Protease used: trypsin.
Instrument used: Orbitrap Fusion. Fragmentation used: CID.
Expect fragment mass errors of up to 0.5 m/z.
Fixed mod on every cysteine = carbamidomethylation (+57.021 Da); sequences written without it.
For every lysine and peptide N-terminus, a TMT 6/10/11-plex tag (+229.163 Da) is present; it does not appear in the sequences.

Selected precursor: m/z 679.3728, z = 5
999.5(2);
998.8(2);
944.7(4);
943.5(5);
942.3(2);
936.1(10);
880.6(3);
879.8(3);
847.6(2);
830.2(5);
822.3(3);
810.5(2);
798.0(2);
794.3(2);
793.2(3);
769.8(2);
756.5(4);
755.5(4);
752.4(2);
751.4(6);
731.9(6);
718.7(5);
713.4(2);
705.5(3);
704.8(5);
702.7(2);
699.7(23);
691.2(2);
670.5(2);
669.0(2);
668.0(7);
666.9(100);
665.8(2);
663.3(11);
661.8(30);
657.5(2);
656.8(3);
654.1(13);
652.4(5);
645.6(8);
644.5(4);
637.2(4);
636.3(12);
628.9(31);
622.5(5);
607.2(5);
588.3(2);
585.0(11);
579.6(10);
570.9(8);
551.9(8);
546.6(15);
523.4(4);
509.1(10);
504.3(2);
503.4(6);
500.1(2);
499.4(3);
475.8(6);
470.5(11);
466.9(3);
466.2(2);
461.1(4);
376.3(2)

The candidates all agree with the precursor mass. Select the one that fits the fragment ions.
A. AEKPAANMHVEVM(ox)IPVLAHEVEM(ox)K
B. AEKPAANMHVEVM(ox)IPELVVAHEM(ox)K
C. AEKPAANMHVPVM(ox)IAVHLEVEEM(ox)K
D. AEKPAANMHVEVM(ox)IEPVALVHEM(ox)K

AEKPAANMHVEVM(ox)IPVLAHEVEM(ox)K, choice A. Match counts for b and y ions: 24 for A, 20 for B, 12 for C and 21 for D.

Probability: 0.95
Assigned peaks: y(2) (523.4) | b(12)^3 (579.6) | b(8)^2 (636.3) | y(3) (652.4) | y(10)^2 (699.7) | y(4) (751.4) | y(4) M+1 (752.4) | y(14)^2 (943.5)